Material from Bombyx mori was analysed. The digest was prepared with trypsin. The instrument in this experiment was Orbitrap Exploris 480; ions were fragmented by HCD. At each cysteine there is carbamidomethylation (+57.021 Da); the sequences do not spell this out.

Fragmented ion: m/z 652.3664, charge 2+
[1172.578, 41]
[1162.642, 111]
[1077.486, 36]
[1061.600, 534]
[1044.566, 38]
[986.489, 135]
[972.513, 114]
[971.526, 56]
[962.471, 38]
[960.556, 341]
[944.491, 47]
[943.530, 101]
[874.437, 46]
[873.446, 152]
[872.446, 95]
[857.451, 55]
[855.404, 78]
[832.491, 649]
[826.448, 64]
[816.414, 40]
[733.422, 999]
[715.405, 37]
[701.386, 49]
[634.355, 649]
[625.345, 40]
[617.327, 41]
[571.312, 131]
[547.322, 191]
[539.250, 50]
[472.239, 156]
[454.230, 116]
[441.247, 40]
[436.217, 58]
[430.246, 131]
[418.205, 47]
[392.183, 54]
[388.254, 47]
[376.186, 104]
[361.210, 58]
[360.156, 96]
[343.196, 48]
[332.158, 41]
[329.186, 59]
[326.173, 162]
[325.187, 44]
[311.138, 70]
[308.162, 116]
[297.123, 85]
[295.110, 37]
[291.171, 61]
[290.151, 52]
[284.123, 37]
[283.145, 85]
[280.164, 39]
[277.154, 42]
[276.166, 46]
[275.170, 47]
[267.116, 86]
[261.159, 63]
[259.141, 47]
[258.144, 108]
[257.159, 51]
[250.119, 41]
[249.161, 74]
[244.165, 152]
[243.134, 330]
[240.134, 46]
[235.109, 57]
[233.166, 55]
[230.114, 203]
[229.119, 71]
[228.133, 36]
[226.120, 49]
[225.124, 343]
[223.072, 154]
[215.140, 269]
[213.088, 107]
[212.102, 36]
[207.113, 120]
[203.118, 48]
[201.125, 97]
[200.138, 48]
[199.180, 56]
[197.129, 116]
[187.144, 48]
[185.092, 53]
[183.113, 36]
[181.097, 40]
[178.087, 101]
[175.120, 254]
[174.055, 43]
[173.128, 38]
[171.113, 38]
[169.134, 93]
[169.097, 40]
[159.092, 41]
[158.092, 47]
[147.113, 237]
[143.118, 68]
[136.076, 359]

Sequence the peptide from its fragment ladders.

The uncharged mass of the precursor at m/z 652.3664 (2+) is 1302.718 Da.

The y series is read from the C-terminus and starts from water plus a proton (19.018):
y1 175.120: +156.102 = R
y2 276.166: +101.046 = T
y(n) 547.322: +271.156 = a gap of unknown composition
y(n) 634.355: +87.033 = S
y(n) 733.422: +99.067 = V
y(n) 832.491: +99.069 = V
y(n) 960.556: +128.065 = Q
y(n) 1061.600: +101.044 = T
y(n) 1162.642: +101.042 = T
MH+ - last y ion: 141.08 = V with the terminal +42.01

b series, N-terminal residue first, counted from a proton (1.007):
b2 243.134: +242.127 = a mass that would fit E + L/I, or K + N
b4 472.239: +229.105 = a mass that would fit Q + T
b5 571.312: +99.073 = V

Result: [Acetyl]-VTTQVVS(271.156 Da)TR, incomplete where a mass is shown.

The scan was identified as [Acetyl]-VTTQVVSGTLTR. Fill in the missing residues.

271.156 Da is GTL, whose residues add up to 271.153.
The peptide's calculated mass is 1302.714 Da.

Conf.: 85%
Fragment ions: 175.120 -> y(1), 276.166 -> y(2), 547.322 -> y(5), 634.355 -> y(6), 733.422 -> y(7), 832.491 -> y(8), 960.556 -> y(9), 1061.600 -> y(10), 1162.642 -> y(11), 243.134 -> b(2), 472.239 -> b(4), 571.312 -> b(5), 158.092 -> y(1)-NH3, 259.141 -> y(2)-NH3, 617.327 -> y(6)-NH3, 715.405 -> y(7)-H2O, 943.530 -> y(9)-NH3, 1044.566 -> y(10)-NH3, 225.124 -> b(2)-H2O, 326.173 -> b(3)-H2O, 454.230 -> b(4)-H2O, 215.140 -> a(2), 200.138 -> QV-CO internal, 212.102 -> TQ-H2O internal, 228.133 -> QV internal, 230.114 -> TQ internal, 329.186 -> TQV internal, 343.196 -> VVSG internal